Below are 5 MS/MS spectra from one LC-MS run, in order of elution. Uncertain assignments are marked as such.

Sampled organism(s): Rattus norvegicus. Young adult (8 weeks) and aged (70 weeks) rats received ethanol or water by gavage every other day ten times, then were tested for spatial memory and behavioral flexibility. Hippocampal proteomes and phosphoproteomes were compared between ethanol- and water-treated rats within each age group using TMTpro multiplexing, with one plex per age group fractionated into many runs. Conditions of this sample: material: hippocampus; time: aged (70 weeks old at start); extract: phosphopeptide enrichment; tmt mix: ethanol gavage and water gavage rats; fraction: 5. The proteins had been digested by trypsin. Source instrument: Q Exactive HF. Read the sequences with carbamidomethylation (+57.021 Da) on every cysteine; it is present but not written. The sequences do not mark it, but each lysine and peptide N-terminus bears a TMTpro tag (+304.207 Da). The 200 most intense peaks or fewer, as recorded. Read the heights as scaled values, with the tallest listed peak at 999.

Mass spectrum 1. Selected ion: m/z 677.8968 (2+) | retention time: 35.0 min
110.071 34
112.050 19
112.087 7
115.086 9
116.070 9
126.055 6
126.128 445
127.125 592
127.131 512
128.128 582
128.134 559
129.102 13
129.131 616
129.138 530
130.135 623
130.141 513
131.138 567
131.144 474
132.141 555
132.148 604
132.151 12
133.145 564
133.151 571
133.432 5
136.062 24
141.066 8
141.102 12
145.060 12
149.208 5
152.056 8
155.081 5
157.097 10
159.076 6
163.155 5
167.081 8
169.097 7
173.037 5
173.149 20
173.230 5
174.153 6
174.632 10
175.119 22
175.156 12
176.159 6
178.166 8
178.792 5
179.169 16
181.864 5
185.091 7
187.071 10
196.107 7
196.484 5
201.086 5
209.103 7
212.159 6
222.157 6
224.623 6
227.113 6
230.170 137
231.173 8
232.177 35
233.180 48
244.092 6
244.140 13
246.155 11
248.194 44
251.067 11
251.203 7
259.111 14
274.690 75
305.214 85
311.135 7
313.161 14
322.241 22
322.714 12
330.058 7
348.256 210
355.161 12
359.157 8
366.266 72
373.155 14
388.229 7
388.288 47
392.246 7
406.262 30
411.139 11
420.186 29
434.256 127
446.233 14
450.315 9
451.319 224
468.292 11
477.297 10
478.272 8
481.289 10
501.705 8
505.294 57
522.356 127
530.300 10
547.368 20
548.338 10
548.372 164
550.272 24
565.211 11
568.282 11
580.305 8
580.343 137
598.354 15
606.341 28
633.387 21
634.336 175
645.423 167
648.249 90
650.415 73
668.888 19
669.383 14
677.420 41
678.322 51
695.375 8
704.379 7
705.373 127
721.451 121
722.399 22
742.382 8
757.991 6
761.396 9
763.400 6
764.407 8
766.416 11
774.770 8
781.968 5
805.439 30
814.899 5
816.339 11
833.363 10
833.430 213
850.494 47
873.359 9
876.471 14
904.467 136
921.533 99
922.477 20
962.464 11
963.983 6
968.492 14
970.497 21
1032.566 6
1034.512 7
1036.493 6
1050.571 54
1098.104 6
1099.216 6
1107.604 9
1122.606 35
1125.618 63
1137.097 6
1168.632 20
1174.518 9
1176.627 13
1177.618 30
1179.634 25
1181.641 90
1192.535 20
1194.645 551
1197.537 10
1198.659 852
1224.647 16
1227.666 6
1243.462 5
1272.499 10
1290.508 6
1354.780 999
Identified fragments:
451.319	y1
522.356	y2
650.415	y3
721.451	y4
850.494	y5
921.533	y6
434.256	b1
505.294	b2
634.336	b3
705.373	b4
833.430	b5
904.467	b6
633.387	y3-NH3
406.262	a1
477.297	a2
606.341	a3
805.439	a5
876.471	a6
668.888	p-H2O²⁺
1354.780	p
305.214	tag ion
126.128	tag reporter
127.125	tag reporter
127.131	tag reporter
128.128	tag reporter
128.134	tag reporter
129.131	tag reporter
129.138	tag reporter
130.135	tag reporter
130.141	tag reporter
131.138	tag reporter
131.144	tag reporter
132.141	tag reporter
132.148	tag reporter
132.151	tag reporter
133.145	tag reporter
133.151	tag reporter
What it could be:
* EAEAQAK 0.99

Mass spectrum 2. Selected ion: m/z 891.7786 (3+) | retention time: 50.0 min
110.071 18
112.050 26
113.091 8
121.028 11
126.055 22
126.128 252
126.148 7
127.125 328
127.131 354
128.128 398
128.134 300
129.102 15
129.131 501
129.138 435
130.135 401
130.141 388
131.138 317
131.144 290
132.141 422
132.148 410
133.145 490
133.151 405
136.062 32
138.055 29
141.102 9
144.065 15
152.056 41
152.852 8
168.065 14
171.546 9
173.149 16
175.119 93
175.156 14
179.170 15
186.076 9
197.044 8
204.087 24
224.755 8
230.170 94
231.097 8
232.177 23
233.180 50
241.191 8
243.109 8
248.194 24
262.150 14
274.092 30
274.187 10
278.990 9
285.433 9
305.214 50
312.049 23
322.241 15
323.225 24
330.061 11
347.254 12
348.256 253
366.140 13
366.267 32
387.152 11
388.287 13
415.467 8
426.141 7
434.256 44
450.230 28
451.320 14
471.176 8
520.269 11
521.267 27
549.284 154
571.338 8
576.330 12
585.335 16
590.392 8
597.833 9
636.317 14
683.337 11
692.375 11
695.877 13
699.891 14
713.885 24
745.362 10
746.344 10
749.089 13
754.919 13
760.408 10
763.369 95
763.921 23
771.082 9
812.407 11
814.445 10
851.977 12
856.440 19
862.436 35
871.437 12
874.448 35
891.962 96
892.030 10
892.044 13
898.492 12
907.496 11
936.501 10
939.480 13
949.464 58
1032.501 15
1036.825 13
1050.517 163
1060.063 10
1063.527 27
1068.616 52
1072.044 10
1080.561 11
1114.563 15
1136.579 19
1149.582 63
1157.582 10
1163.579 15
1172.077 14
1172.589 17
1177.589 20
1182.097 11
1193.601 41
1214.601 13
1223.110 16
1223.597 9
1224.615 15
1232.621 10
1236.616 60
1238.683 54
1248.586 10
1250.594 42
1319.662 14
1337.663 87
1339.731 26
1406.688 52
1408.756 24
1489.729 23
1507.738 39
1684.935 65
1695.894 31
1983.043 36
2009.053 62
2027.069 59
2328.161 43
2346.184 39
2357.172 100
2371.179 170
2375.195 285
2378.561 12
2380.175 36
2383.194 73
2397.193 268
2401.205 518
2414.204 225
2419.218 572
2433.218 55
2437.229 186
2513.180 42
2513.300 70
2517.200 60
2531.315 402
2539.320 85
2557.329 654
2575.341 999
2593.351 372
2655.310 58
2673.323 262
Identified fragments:
175.119	y1
262.150	y2
450.230	y4
521.267	y5
763.369	y7
862.436	y8
949.464	y9
1050.517	y10
1149.582	y11
1236.616	y12
1337.663	y13
434.256	b1
549.284	b2
636.317	b3
1068.616	b4
585.335	b5²⁺
812.407	b9²⁺
745.362	y7-H2O
746.344	y7-NH3
1032.501	y10-H2O
1319.662	y13-H2O
1406.688	y14-H3PO4
2027.069	y17-H3PO4
576.330	b5-H2O²⁺
1238.683	b6-H3PO4
1339.731	b7-H3PO4
713.885	b8-H3PO4²⁺
2673.323	p
305.214	tag ion
126.128	tag reporter
127.125	tag reporter
127.131	tag reporter
128.128	tag reporter
128.134	tag reporter
129.131	tag reporter
129.138	tag reporter
130.135	tag reporter
130.141	tag reporter
131.138	tag reporter
131.144	tag reporter
132.141	tag reporter
132.148	tag reporter
133.145	tag reporter
133.151	tag reporter
What it could be:
* EDSKTS[+79.9663]TSVTSVNQASTSR 0.75
* EDSKT[+79.9663]STSVTSVNQASTSR 0.20

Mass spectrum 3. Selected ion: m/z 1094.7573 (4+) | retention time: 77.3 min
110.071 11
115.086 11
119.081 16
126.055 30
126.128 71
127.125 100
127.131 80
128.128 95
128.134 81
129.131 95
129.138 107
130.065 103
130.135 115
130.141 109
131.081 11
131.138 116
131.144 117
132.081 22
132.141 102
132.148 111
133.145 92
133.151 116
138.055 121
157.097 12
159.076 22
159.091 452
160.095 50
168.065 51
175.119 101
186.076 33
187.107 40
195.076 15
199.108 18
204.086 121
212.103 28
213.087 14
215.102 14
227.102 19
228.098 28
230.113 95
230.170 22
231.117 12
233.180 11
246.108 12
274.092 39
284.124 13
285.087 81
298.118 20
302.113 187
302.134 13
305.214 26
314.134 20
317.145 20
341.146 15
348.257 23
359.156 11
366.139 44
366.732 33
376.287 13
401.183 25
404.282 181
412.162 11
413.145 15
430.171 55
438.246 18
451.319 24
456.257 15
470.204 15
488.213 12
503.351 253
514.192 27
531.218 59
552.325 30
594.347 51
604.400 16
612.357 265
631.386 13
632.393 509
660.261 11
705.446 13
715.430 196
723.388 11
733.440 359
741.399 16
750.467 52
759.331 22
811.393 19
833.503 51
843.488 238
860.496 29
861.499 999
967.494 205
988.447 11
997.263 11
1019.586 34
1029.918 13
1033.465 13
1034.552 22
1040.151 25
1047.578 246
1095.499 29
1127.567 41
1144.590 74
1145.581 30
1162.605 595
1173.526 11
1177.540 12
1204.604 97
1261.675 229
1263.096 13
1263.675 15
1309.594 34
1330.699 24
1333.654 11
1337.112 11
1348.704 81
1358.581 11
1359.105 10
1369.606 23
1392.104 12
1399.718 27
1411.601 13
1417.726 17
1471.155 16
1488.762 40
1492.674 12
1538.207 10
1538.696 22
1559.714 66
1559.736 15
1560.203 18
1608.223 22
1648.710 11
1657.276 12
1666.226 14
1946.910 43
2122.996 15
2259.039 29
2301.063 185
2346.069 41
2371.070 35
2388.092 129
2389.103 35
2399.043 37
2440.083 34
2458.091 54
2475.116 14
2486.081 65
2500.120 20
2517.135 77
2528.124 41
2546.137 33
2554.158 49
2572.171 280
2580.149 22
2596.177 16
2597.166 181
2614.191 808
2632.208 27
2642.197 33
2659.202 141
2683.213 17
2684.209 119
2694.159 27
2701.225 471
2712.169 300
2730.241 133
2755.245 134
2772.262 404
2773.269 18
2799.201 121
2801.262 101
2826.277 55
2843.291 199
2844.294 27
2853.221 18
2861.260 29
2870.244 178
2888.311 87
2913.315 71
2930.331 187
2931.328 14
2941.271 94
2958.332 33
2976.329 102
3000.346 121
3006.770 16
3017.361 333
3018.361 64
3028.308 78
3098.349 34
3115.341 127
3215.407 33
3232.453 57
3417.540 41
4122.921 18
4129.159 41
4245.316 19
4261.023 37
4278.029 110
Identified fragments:
175.119	y1
612.357	y5
741.399	y6
967.494	y8
2399.043	y20
2486.081	y21
2712.169	y23
2799.201	y24
2870.244	y25
2941.271	y26
3028.308	y27
3115.341	y28
404.282	b1
503.351	b2
632.393	b3
733.440	b4
861.499	b5
1047.578	b6
1162.605	b7
1261.675	b8
1348.704	b9
594.347	y5-H2O
723.388	y6-H2O
1204.604	y11-H3PO4
1333.654	y12-H3PO4
1559.736	y14-H3PO4
1946.910	y17-H3PO4
2301.063	y20-H3PO4
2388.092	y21-H3PO4
2517.135	y22-H3PO4
2614.191	y23-H3PO4
2694.159	y23-H2O
2701.225	y24-H3PO4
2772.262	y25-H3PO4
2853.221	y25-NH3
2843.291	y26-H3PO4
2930.331	y27-H3PO4
3017.361	y28-H3PO4
3417.540	y31-H3PO4
715.430	b4-H2O
843.488	b5-H2O
1144.590	b7-H2O
1330.699	b9-H2O
1417.726	b10-H2O
1488.762	b11-H2O
2475.116	b20-NH3
376.287	a1
604.400	a3
705.446	a4
833.503	a5
1019.586	a6
131.081	internal SA-CO
159.076	internal SA
187.107	internal VS
199.108	internal PE-CO
212.103	internal TQ-H2O
215.102	internal DV
227.102	internal PE
228.098	internal SSA-H2O
230.113	internal TQ
246.108	internal SSA
284.124	internal DVS-H2O
302.113	internal WD
302.134	internal DVS
314.134	internal SPE
317.145	internal SSAA
341.146	internal ETQ-H2O
359.156	internal ETQ
401.183	internal WDV
430.171	internal QWD
438.246	internal PPSR
488.213	internal WDVS
531.218	internal TQWD
159.091	imm(W)
305.214	tag ion
126.128	tag reporter
127.125	tag reporter
127.131	tag reporter
128.128	tag reporter
128.134	tag reporter
129.131	tag reporter
129.138	tag reporter
130.135	tag reporter
130.141	tag reporter
131.138	tag reporter
131.144	tag reporter
132.141	tag reporter
132.148	tag reporter
133.145	tag reporter
133.151	tag reporter
160.095	imm(W) isotope
231.117	internal TQ isotope
2389.103	y21-H3PO4 isotope
2773.269	y25-H3PO4 isotope
2844.294	y26-H3PO4 isotope
2931.328	y27-H3PO4 isotope
3018.361	y28-H3PO4 isotope
What it could be:
* VVETQWDVSSAASPESPQECARPEEPAS[+79.9663]PEEPPSRR 0.98

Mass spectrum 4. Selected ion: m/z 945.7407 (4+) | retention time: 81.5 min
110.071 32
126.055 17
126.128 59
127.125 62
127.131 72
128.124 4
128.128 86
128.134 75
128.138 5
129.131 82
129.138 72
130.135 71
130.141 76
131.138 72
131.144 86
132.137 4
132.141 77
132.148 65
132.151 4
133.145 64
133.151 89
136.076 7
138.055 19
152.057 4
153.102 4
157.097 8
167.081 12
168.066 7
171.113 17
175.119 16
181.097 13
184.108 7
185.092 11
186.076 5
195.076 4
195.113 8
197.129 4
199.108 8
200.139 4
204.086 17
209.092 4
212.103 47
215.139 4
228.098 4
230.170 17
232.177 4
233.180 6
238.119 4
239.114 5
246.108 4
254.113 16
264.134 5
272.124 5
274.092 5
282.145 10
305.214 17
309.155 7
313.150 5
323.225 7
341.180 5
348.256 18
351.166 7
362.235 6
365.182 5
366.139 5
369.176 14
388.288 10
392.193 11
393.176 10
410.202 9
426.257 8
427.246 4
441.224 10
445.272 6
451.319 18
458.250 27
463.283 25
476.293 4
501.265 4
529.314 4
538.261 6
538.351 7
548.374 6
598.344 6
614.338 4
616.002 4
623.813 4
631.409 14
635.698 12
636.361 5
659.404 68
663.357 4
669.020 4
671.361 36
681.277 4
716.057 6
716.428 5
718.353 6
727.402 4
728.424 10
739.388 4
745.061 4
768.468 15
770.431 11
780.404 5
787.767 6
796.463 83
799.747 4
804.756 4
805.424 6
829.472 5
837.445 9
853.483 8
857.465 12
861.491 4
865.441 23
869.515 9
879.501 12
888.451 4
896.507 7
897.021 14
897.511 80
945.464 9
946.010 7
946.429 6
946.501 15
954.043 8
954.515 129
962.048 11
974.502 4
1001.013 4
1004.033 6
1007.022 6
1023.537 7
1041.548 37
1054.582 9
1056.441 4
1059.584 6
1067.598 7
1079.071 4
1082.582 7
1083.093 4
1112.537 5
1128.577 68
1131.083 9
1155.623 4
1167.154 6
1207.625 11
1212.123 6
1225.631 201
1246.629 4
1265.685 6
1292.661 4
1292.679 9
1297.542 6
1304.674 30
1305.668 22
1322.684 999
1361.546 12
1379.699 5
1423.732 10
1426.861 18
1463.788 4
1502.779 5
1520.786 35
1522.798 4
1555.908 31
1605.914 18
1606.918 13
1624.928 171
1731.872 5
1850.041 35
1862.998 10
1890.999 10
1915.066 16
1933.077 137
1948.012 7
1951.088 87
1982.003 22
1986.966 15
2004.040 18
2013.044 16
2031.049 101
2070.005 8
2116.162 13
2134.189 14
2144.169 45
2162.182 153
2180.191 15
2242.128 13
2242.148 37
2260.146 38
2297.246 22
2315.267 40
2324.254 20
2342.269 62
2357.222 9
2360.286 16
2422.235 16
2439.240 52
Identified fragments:
175.119	y1
458.250	y3
614.338	y5
671.361	y6
770.431	y7
857.465	y8
954.515	y9
1041.548	y10
1128.577	y11
1225.631	y12
1322.684	y13
1423.732	y14
1520.786	y15
1731.872	y17
362.235	b1
463.283	b2
659.404	b4
796.463	b5
897.511	b6
1426.861	b8
476.293	b8³⁺
1555.908	b9
1890.999	b12
1948.012	b13
2260.146	b16
2357.222	b17
441.224	y3-NH3
1023.537	y10-H2O
1207.625	y12-H2O
1304.674	y13-H2O
1502.779	y15-H2O
445.272	b2-H2O
879.501	b6-H2O
1624.928	b10-H3PO4
861.491	b11-H3PO4²⁺
897.021	b12-H3PO4²⁺
1850.041	b13-H3PO4
1951.088	b14-H3PO4
2031.049	b14-H2O
2162.182	b16-H3PO4
2242.148	b16-H2O
2360.286	b18-H3PO4
631.409	a4
768.468	a5
869.515	a6
1862.998	a12
157.097	internal VG
167.081	internal PS-H2O
171.113	internal TP-CO
181.097	internal TP-H2O
184.108	internal PN-CO
185.092	internal PS
195.113	internal PP
197.129	internal PV
199.108	internal TP
212.103	internal PN
239.114	internal HT
254.113	internal PSS-H2O
264.134	internal PPS-H2O
272.124	internal PSS
282.145	internal PPS
309.155	internal PNP
313.150	internal TPN
341.180	internal PSVG
369.176	internal PPSS
410.202	internal TPNP
538.261	internal PAGTPN
110.071	imm(H)
305.214	tag ion
126.128	tag reporter
127.125	tag reporter
127.131	tag reporter
128.124	tag reporter
128.128	tag reporter
128.134	tag reporter
128.138	tag reporter
129.131	tag reporter
129.138	tag reporter
130.135	tag reporter
130.141	tag reporter
131.138	tag reporter
131.144	tag reporter
132.137	tag reporter
132.141	tag reporter
132.148	tag reporter
132.151	tag reporter
133.145	tag reporter
133.151	tag reporter
1305.668	y13-H2O isotope
What it could be:
* GTPVHTPKES[+79.9663]PAGTPNPTPPSSPSVGGVPWR 0.99

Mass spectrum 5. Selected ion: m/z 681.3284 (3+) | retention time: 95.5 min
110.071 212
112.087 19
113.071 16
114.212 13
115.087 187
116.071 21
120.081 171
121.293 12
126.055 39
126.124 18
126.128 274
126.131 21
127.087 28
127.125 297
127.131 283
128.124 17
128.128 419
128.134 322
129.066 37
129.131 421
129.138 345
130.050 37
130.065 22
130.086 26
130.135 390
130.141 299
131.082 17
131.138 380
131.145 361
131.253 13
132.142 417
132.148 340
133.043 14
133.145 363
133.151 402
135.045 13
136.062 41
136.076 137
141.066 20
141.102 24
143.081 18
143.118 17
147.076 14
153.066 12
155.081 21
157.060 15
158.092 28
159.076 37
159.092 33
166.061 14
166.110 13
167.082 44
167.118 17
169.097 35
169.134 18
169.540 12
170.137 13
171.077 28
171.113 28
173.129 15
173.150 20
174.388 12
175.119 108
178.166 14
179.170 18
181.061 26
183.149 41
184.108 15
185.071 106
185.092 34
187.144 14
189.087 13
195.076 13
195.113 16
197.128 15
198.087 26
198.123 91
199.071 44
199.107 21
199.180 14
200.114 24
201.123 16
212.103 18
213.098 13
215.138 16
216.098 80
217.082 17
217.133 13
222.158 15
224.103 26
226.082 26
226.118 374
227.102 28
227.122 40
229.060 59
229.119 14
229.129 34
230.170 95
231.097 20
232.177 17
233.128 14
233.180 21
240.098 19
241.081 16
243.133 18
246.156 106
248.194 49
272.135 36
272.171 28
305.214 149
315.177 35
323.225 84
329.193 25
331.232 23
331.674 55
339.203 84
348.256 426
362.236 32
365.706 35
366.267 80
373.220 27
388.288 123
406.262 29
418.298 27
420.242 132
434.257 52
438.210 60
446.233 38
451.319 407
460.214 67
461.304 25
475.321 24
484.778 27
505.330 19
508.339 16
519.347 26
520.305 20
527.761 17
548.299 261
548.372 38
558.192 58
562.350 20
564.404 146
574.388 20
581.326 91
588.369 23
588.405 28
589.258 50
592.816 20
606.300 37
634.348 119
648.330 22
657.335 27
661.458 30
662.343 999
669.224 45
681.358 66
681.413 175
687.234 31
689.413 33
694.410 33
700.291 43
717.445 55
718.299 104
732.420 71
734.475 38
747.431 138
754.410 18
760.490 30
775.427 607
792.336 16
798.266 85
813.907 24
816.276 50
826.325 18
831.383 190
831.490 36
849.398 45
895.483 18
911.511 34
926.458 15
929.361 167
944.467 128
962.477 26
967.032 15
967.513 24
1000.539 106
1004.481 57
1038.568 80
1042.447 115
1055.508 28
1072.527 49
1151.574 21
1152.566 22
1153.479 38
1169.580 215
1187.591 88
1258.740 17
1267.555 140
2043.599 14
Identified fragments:
558.192	y4
687.234	y5
816.276	y6
929.361	y7
1042.447	y8
1267.555	y10
420.242	b1
548.299	b2
662.343	b3
775.427	b4
1000.539	b6
130.050	y1-H2O
217.082	y2-H3PO4
460.214	y4-H3PO4
589.258	y5-H3PO4
669.224	y5-H2O
718.299	y6-H3PO4
798.266	y6-H2O
831.383	y7-H3PO4
944.467	y8-H3PO4
1072.527	y9-H3PO4
1153.479	y9-NH3
1169.580	y10-H3PO4
520.305	a2
634.348	a3
747.431	a4
198.123	internal PQ-CO
215.138	internal LE-CO
226.118	internal PQ
243.133	internal LE
339.203	internal LPQ
581.326	internal PQILE
112.087	imm(R-NH3)
305.214	tag ion
126.124	tag reporter
126.128	tag reporter
126.131	tag reporter
127.125	tag reporter
127.131	tag reporter
128.124	tag reporter
128.128	tag reporter
128.134	tag reporter
129.131	tag reporter
129.138	tag reporter
130.135	tag reporter
130.141	tag reporter
131.138	tag reporter
131.145	tag reporter
132.142	tag reporter
132.148	tag reporter
133.145	tag reporter
133.151	tag reporter
227.122	internal PQ isotope
What it could be:
* DQNLPQILEESRS[+79.9663]E 0.75
* DQNLPQILEES[+79.9663]RSE 0.25